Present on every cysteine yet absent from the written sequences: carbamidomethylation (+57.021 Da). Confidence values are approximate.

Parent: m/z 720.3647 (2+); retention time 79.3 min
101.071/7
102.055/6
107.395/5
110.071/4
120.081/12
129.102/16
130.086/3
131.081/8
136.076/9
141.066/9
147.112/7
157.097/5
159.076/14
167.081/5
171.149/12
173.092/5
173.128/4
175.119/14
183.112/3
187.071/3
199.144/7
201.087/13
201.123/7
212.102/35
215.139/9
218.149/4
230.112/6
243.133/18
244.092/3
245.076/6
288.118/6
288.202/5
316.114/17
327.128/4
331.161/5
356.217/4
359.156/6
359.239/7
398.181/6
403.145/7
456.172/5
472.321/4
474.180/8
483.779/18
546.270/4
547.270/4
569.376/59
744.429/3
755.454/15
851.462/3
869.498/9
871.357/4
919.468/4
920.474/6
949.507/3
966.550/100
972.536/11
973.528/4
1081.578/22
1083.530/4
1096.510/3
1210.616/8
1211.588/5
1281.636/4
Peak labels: 966.550 [y8], 569.376 [y5], 212.102 [b3-H2O], 1081.578 [y9], 483.779 [y8^2+], 316.114 [int(AED)], 755.454 [y6], 175.119 [y1], 159.076 [b2], 201.087 [int(AE)], 869.498 [y7], 141.066 [b2-H2O], 474.180 [b5], 1210.616 [y10], 131.081 [a2], 403.145 [int(SAED)], 359.239 [y3], 359.156 [b4], 288.118 [int(SAE)], 398.181 [int(PNW)], 102.055 [immonium E], 245.076 [int(ED)], 230.112 [b3], 173.092 [int(AE-CO)], 288.202 [y2], 456.172 [b5-H2O], 331.161 [a4], 472.321 [y4], 871.357 [b8], 327.128 [int(DPN)]
Best candidate: ASAEDPNWPLAIR [almost certain, 99%]
Chemical formula: C64H98N18O20
Calculated mass: 1438.7205 Da
Error: -3.9 ppm
Matched intensity: 68%
Bonds covered: 11 of 12
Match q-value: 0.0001
Stretches of unproven order: A1-S2

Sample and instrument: This sample is of Marchantia polymorpha origin. Sample conditions: run type: fraction series; material: thallus with rhizoids; pooled conditions: Tak-1, Tak-2, Mpfer-1, Mpmri-1; extract: strong cation exchange fractionation; fraction: SCX fraction 6. Proteolysis was carried out with trypsin. Note that the data were acquired on Q Exactive Plus with HCD fragmentation.